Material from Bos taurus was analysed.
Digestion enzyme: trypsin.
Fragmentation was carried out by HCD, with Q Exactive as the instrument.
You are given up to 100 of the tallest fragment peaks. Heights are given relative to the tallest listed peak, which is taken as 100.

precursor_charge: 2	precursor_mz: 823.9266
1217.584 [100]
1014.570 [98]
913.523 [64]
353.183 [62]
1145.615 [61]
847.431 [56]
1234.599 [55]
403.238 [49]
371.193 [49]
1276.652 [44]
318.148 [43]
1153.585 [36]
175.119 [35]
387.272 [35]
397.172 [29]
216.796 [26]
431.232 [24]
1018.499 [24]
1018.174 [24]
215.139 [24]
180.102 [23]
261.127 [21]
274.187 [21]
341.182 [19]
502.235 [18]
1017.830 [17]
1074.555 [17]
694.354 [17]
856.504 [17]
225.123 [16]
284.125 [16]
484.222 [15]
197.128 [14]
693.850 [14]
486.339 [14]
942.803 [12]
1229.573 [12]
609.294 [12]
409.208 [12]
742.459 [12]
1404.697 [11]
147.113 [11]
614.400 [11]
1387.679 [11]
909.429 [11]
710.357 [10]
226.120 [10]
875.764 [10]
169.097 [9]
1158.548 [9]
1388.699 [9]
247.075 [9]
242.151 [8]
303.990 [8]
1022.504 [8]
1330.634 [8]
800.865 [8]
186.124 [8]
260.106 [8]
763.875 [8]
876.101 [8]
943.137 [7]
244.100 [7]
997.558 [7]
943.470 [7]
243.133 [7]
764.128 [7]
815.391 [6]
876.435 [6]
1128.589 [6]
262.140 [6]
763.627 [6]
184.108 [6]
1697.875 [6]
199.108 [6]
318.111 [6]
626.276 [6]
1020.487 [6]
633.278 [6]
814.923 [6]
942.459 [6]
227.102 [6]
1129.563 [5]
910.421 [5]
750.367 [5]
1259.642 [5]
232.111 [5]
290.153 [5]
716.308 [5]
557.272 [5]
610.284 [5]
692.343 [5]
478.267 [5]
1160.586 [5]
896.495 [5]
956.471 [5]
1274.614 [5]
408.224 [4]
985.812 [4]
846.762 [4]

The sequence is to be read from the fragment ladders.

Precursor m/z 823.9266, charge 2+, neutral mass 1645.839 Da.

y ions, from the C-terminus, starting at water plus a proton (19.018):
y1 175.119: +156.101 = R
y2 274.187: +99.068 = V
y3 387.272: +113.085 = L/I
y4 486.339: +99.067 = V
y5 614.400: +128.061 = Q
y6 742.459: +128.059 = Q
y7 856.504: +114.045 = N
y8 913.523: +57.019 = G
y9 1014.570: +101.047 = T
y10 1145.615: +131.045 = M
y11 1276.652: +131.037 = M
y12 1404.697: +128.045 = Q
Difference between MH+ and the last y ion: 242.15 = possibly K + N (order not shown)

b ions: N-terminus first, starting mass one proton (1.007):
b2 243.133: +242.126 = possibly E + L/I, or K + N (order not shown)
b3 371.193: +128.060 = Q
b4 502.235: +131.042 = M
b5 633.278: +131.043 = M

Sequence with mass gaps: [gap 242.126]QMMTGNQQVLVR. Any L could be I.

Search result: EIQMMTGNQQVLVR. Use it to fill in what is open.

EI accounts for the 242.126 gap (calc. 242.127).
The whole peptide comes to 1645.828 Da, against 1645.839 measured.

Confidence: 90%
Fragment assignments: 175.119 y1+, 215.139 a2+, 225.123 b2-H2O+, 232.111 QM-CO internal, 242.151 IQ internal, 243.133 b2+, 260.106 QM internal, 274.187 y2+, 353.183 b3-H2O+, 371.193 b3+, 387.272 y3+, 484.222 b4-H2O+, 486.339 y4+, 502.235 b4+, 614.400 y5+, 633.278 b5+, 693.850 y12-H2O++, 694.354 y12-NH3++, 716.308 b6-H2O+, 742.459 y6+, 814.923 precursor-H2O++, 856.504 y7+, 896.495 y8-NH3+, 913.523 y8+, 997.558 y9-NH3+, 1014.570 y9+, 1128.589 y10-NH3+, 1145.615 y10+, 1259.642 y11-NH3+, 1276.652 y11+, 1387.679 y12-NH3+, 1404.697 y12+